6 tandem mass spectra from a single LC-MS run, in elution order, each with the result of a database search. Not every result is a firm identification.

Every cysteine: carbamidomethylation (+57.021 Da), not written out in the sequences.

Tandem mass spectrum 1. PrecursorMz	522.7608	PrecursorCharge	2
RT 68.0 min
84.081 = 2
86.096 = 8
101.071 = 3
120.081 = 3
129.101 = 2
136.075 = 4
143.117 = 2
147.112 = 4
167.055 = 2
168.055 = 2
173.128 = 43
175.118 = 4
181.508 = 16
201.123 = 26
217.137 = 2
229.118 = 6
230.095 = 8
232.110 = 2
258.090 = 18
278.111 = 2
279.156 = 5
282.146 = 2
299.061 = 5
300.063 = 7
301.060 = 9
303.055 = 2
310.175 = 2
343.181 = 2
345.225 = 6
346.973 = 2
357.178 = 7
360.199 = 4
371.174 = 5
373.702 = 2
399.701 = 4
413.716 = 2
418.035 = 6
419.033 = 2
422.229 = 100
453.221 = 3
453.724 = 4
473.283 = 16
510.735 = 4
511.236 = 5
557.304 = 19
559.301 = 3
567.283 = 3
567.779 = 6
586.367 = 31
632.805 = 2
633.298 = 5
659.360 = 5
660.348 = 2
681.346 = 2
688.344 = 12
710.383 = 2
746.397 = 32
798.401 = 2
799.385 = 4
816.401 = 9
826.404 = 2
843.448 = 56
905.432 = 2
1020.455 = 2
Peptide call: DIQMPDGIR (99%)
Marked peaks: y1 = 175.118 | y3 = 345.225 | y5 = 557.304 | y5++ = 279.156 | y6 = 688.344 | y7 = 816.401 | b2 = 229.118 | b3 = 357.178 | y7-H2O++ = 399.701 | a2 = 201.123 | L/I immonium = 86.096 | Q immonium = 101.071

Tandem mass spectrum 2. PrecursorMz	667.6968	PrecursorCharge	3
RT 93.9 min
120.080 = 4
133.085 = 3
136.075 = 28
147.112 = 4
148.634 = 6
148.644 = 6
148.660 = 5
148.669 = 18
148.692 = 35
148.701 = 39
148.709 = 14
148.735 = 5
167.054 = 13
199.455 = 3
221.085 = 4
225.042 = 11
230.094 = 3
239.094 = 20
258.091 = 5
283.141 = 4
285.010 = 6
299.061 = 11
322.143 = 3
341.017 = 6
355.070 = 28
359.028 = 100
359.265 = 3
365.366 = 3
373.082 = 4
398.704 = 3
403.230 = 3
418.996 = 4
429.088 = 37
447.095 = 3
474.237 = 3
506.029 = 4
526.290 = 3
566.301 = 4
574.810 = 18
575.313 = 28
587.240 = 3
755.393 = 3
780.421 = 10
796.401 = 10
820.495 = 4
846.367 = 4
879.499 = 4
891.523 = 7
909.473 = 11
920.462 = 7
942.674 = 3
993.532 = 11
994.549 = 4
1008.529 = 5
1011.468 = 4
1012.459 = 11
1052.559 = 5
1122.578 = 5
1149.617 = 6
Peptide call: RPLQEGDIVNVDITLYR (90%)
Marked peaks: y6 = 780.421 | y7 = 879.499 | y8 = 993.532 | b7 = 796.401 | b7++ = 398.704 | b8 = 909.473 | b9 = 1008.529 | b10 = 1122.578 | Y immonium = 136.075

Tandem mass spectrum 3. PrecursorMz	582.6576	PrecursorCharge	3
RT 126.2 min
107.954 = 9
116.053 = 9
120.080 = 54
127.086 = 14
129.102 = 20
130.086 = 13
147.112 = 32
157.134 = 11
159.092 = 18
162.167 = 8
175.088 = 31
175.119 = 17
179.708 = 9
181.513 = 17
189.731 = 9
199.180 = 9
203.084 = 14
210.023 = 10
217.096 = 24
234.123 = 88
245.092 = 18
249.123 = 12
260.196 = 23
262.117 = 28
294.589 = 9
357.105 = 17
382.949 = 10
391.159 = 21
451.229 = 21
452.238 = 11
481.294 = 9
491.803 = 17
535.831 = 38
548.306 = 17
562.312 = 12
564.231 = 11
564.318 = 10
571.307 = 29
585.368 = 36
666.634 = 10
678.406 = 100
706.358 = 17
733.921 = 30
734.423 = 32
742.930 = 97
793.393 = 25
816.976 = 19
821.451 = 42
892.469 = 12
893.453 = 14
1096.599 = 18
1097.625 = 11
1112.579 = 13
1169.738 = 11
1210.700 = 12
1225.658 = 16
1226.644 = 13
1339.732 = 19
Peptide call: NFEWVAERVELLLK (90%)
Marked peaks: y1 = 147.112 | y2 = 260.196 | y9++ = 535.831 | y10 = 1169.738 | y10++ = 585.368 | y11++ = 678.406 | y12++ = 742.930 | b2 = 262.117 | b3 = 391.159 | y1-H2O = 129.102 | y1-NH3 = 130.086 | y8-NH3++ = 491.803 | y12-H2O++ = 733.921 | y12-NH3++ = 734.423 | b2-NH3 = 245.092 | a2 = 234.123 | F immonium = 120.080 | W immonium = 159.092

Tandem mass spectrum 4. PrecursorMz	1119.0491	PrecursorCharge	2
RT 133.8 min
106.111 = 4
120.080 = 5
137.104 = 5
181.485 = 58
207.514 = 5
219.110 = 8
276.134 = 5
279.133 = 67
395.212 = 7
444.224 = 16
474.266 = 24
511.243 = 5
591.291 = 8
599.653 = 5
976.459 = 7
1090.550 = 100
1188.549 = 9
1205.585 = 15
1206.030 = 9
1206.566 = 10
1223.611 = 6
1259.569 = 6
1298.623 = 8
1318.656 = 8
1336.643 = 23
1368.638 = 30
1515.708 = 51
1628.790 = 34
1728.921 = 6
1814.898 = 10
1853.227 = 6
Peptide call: AFGFSVIFYDPYLQDGIER (99%)
Marked peaks: y4 = 474.266 | y9 = 1090.550 | y10 = 1205.585 | y11 = 1368.638 | y12 = 1515.708 | y13 = 1628.790 | y15 = 1814.898 | b2 = 219.110 | b3 = 276.134 | y10-NH3 = 1188.549 | b6-H2O = 591.291 | F immonium = 120.080

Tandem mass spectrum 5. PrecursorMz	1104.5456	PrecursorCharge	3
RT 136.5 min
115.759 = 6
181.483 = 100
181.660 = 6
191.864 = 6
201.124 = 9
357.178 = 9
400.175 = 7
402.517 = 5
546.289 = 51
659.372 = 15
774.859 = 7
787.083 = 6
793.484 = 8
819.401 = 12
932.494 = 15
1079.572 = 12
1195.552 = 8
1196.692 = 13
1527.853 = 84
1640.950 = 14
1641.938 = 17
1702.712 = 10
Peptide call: SLTPVTLVLAEDGTIVDDDDYFLCLPSNTK (60%)
Marked peaks: y5 = 546.289 | y6 = 659.372 | y7 = 819.401 | y8 = 932.494 | y9 = 1079.572 | y14 = 1702.712 | b2 = 201.124 | b8-H2O = 793.484

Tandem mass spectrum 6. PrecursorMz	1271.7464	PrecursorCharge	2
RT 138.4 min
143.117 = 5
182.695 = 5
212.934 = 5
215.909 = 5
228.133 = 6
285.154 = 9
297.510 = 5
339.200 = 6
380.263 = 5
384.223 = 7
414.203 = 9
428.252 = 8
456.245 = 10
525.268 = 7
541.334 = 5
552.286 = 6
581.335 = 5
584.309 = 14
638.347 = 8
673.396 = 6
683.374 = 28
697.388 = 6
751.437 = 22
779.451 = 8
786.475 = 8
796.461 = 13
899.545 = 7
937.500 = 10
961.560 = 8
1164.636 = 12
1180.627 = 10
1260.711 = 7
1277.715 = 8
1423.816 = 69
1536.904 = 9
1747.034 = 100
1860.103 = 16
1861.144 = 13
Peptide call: GIEGVQVIPLIPGAGEIIIADNIIK (90%)
Marked peaks: y6 = 673.396 | y7 = 786.475 | y8 = 899.545 | y14 = 1423.816 | y15 = 1536.904 | y17 = 1747.034 | y18 = 1860.103 | b5 = 456.245 | b6 = 584.309 | b7 = 683.374 | b8 = 796.461 | a2 = 143.117 | a5 = 428.252 | int(VQ) = 228.133 | int(GVQ) = 285.154 | int(GVQV) = 384.223 | int(PGAGEI) = 525.268

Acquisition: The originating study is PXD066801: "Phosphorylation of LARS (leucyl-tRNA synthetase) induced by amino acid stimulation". The sample under study is from Homo sapiens. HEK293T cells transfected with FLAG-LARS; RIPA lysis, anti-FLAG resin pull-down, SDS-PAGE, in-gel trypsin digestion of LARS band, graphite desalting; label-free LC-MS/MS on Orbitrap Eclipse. Cleavage enzyme: trypsin. Spectra from Orbitrap Eclipse.